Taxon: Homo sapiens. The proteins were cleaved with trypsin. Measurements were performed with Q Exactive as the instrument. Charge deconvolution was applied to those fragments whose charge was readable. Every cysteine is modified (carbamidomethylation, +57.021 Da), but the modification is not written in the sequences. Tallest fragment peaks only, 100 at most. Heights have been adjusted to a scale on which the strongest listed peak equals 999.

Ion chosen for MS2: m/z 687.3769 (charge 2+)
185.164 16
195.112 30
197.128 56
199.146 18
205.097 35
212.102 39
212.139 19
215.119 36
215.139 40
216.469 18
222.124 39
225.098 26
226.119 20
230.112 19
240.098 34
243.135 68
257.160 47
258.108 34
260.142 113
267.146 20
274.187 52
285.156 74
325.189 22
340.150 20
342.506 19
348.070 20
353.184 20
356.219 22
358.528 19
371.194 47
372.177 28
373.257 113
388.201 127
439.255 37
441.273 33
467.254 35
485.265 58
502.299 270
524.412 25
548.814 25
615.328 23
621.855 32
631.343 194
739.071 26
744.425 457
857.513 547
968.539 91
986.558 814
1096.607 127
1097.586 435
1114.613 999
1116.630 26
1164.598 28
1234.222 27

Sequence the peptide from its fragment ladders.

Precursor m/z = 687.3769, charge = 2+, neutral mass = 1372.739 Da.

y fragments, read from the C-terminus, starting with one water and one proton (19.018):
y2 274.187: +255.169 = possibly R + V (order not shown)
y3 373.257: +99.070 = V
y4 502.299: +129.042 = E
y5 631.343: +129.044 = E
y6 744.425: +113.082 = L/I
y7 857.513: +113.088 = L/I
y8 986.558: +129.045 = E
y9 1114.613: +128.055 = Q
From the end of the y ladder to the whole peptide (MH+): 259.13 = possibly K + M (order not shown)

Reading from the N-terminal end, the b series starts at a proton (1.007):
b2 260.142: +259.135 = possibly K + M (order not shown)
b3 388.201: +128.059 = Q

Result: <259.135>QELLEEV<255.169>, incomplete where a mass is shown. L = Leu or Ile.

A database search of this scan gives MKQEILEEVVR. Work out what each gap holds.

259.135 Da is MK, whose residues add up to 259.135.
255.169 Da is VR, whose residues add up to 255.170.
The peptide's calculated mass is 1372.738 Da.

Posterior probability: 0.99
Peak assignments:
m/z 199.146: internal VV
m/z 215.139: internal EI-CO
m/z 230.112: internal QE-CO
m/z 240.098: internal QE-H2O
m/z 243.135: internal EI
m/z 257.160: y2-NH3
m/z 258.108: internal QE
m/z 260.142: b2
m/z 274.187: y2
m/z 353.184: internal QEI-H2O
m/z 356.219: internal EIL
m/z 371.194: internal QEI
m/z 372.177: internal LEE
m/z 373.257: y3
m/z 388.201: b3
m/z 485.265: y4-NH3
m/z 502.299: y4
m/z 621.855: y10 2+
m/z 631.343: y5
m/z 744.425: y6
m/z 857.513: y7
m/z 968.539: y8-H2O
m/z 986.558: y8
m/z 1096.607: y9-H2O
m/z 1097.586: y9-NH3
m/z 1114.613: y9